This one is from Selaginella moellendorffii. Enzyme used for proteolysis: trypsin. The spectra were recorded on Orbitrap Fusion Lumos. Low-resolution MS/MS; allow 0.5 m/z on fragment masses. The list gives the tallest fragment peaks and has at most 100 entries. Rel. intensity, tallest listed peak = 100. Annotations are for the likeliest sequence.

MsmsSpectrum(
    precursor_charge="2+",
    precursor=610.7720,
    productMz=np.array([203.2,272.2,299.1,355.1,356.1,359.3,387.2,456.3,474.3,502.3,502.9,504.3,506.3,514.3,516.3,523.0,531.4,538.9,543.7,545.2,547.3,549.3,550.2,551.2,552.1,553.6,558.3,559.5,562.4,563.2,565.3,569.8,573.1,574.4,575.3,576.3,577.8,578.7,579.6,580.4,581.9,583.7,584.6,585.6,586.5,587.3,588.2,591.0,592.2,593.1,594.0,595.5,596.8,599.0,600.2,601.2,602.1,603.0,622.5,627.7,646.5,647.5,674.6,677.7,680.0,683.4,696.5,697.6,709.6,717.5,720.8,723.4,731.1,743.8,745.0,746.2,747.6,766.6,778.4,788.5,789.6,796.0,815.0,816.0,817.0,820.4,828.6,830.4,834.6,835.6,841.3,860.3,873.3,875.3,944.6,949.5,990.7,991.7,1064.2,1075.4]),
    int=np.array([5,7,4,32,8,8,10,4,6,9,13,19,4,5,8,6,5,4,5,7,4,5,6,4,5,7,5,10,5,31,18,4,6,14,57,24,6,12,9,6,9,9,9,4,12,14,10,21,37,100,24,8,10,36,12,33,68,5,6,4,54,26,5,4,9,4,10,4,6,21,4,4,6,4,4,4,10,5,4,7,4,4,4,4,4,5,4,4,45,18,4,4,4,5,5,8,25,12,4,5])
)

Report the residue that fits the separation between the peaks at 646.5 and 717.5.
Here the gap is 71.0, a match for alanine (A) with its residue mass of 71.0.

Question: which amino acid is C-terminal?
Arginine, symbol R.

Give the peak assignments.
272.2 (y2), 646.5 (y5), 717.5 (y6), 359.3 (y6(2+)), 788.5 (y7), 516.3 (y9(2+)), 504.3 (b4), 575.3 (b5), 949.5 (b8), 531.4 (y4-18), 558.3 (b5-17), 547.3 (a5), 602.1 (prec-18(2+)), 576.3 (b5+i), 647.5 (y5+i), 789.6 (y7+i)

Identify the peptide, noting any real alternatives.
[Acetyl]-M[Oxidation]ENAAPYNPR
Assignment confidence: 0.99

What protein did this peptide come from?
PHD-type domain-containing protein (SELMODRAFT_268058, D8S1D4), residues 1 to 10.